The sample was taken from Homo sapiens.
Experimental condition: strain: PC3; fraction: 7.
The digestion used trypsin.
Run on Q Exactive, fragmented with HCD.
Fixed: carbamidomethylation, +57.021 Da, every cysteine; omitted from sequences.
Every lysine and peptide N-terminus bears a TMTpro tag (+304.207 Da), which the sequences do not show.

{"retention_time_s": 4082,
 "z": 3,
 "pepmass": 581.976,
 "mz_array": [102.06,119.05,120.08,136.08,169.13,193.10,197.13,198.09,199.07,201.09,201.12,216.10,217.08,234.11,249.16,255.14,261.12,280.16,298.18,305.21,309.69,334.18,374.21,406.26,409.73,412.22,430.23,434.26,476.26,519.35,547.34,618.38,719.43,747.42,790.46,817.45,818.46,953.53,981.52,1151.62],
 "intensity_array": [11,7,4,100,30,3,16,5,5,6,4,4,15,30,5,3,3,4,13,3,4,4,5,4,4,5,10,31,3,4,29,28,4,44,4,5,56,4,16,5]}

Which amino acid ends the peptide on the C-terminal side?
Asparagine [N].

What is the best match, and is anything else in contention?
#1 EIAEAYLGYPVTN (near certain)

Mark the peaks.
- imm. Y, 136.08
- b5, 818.46
- b4, 747.42
- b1, 434.26
- int PV-CO, 169.13
- y2, 234.11
- b2, 547.34
- b3, 618.38
- int PV, 197.13
- b6, 981.52
- y2-NH3, 217.08
- int PVT, 298.18
- imm. E, 102.06
- y4, 430.23
- int AE, 201.09
- y4-H2O, 412.22
- b8, 1151.62
- int VT, 201.12
- a2, 519.35
- int PVT-H2O, 280.16
- a5, 790.46
- y2-H2O, 216.10
- a1, 406.26
- a4, 719.43
- int YLG, 334.18
- a6, 953.53
- int YP, 261.12
- tag ion, 305.21

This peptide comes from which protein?
Heat shock 70 kDa protein 1A (HSPA1A, P0DMV8), residues 129 to 141.

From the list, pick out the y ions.
y2 and y4.

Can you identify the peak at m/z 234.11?
Ion: y2. m/z: 234.11. Corresponds to the last 2 residues (TN), charge 1+.

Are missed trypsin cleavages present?
Missed sites: 0.